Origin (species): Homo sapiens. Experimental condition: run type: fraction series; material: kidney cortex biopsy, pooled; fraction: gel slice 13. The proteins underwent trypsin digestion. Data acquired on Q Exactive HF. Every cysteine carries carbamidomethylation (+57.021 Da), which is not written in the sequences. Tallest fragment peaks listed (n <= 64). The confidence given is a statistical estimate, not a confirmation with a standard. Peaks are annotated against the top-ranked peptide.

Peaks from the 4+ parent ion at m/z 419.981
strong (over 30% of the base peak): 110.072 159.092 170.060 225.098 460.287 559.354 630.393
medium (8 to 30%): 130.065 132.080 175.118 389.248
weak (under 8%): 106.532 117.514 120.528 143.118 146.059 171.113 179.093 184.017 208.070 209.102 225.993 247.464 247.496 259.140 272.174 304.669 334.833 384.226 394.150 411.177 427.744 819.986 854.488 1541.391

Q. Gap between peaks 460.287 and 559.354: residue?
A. They sit 99.067 apart, and that matches valine (V) (residue mass 99.068).

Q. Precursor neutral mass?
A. Evaluating 4 × (m/z − 1.00728) gives 1675.895 Da.

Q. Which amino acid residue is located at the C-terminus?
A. R, that is, arginine.

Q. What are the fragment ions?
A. [(175.118, "y1"), (389.248, "y3"), (460.287, "y4"), (559.354, "y5"), (630.393, "y6"), (384.226, "y7^2"), (854.488, "y8"), (427.744, "y8^2"), (411.177, "b3"), (259.140, "y2-NH3"), (143.118, "internal AV-CO"), (171.113, "internal AV"), (209.102, "internal HA"), (225.098, "internal SH"), (110.072, "H immonium"), (159.092, "W immonium")]

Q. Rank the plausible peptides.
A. WSHWILSHAVALTR
P(correct): 0.99

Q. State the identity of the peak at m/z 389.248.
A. m/z: 389.248 | Ion: y3 | Description: the last 3 residues (LTR), charge 1+

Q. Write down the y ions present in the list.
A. y1, y3, y4, y5, y6, y7 and y8.

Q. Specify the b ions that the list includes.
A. b3.